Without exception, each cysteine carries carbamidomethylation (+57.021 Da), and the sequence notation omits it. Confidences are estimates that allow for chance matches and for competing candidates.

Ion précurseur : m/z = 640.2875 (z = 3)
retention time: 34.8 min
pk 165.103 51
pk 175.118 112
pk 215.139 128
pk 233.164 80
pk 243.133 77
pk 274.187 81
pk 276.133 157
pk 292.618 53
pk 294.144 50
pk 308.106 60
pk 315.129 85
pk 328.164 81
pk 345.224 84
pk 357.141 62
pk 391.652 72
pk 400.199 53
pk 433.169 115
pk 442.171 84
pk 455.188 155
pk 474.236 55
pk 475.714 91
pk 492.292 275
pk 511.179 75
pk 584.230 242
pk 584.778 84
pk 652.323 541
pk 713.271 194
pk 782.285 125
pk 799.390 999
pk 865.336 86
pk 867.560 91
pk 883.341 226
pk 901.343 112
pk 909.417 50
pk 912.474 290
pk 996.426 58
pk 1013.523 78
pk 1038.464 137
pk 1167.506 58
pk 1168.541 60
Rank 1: [+42.0106]-M[+15.9949]EGNAEESTLFCFAVR (good)
Modifications: acetylation on the N-terminus and oxidation on M1
Formula: C81H123N21O29S2
Calculated monoisotopic mass: 1917.8237 Da
Precursor error: +8.8 ppm
Share of listed intensity explained: 50%
Cleavages seen: 8 of 15
Precursor neutral mass: 1917.841 Da
Marked peaks:
- 175.118: y1
- 274.187: y2
- 345.224: y3
- 492.292: y4
- 652.323: y5
- 799.390: y6
- 400.199: y6(2+)
- 912.474: y7
- 1013.523: y8
- 215.139: int(TL)
- 308.106: int(FC)
- 315.129: int(NAE)

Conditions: The biological source of the sample is Homo sapiens. Experimental condition: run type: fraction series; strain: Hep3B; material: cells; health: hepatocellular carcinoma; method: Q Exactive, data-dependent LC-MS/MS; fraction: fraction 8. Fragment ions were generated by HCD.